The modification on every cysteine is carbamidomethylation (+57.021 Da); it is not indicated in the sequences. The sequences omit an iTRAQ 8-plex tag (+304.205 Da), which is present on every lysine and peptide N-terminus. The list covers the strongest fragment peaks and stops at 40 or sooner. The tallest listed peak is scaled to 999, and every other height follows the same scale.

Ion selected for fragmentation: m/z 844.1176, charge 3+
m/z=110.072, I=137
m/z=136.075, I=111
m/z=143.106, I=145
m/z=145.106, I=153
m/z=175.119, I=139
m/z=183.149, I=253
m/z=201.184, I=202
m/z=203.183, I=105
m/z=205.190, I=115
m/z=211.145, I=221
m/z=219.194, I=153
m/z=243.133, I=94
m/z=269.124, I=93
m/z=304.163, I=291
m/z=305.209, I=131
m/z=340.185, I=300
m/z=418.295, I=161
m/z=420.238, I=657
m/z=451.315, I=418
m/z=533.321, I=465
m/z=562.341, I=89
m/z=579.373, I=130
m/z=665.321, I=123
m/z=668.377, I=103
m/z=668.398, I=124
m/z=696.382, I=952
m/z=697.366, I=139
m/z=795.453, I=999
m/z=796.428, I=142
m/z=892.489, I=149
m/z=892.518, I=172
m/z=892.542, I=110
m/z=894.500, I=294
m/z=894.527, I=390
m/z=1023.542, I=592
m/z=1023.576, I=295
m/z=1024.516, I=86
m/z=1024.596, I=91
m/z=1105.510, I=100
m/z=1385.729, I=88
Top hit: DLYVVEPLEFEGGAQQK
Conf.: 0.90
Modifications: only the fixed ones
Calculated mass: 2529.3576 Da
Precursor error: -10.5 ppm
Share of listed intensity explained: 62%
Bond coverage: 9 of 16
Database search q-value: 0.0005
Precursor neutral mass: 2529.331 Da
Order not shown by the fragments: P7-E11, G12-Q15
Interpreted peaks:
m/z 451.32: y(1) +K
m/z 579.37: y(2) +Q
m/z 892.52: y(6)
m/z 420.24: b(1) +D
m/z 533.32: b(2) +L
m/z 696.38: b(3) +Y
m/z 795.45: b(4) +V
m/z 894.53: b(5) +V
m/z 1023.58: b(6) +E
m/z 562.34: y(2)-NH3
m/z 697.37: y(10)-NH3^2
m/z 668.40: a(3)
m/z 183.15: internal-PL-CO
m/z 211.15: internal-PL
m/z 243.13: internal-LE
m/z 340.19: internal-EPL
m/z 136.08: Y immonium
m/z 305.21: cleaved tag

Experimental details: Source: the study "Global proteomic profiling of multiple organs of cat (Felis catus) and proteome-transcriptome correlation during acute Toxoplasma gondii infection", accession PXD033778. The biological source of the sample is Felis catus. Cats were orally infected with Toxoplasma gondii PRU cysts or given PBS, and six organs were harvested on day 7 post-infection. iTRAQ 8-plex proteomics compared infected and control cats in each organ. Experimental condition: time: 7 days post-infection. Digestion of the proteins employed trypsin. These spectra were measured on TripleTOF 5600.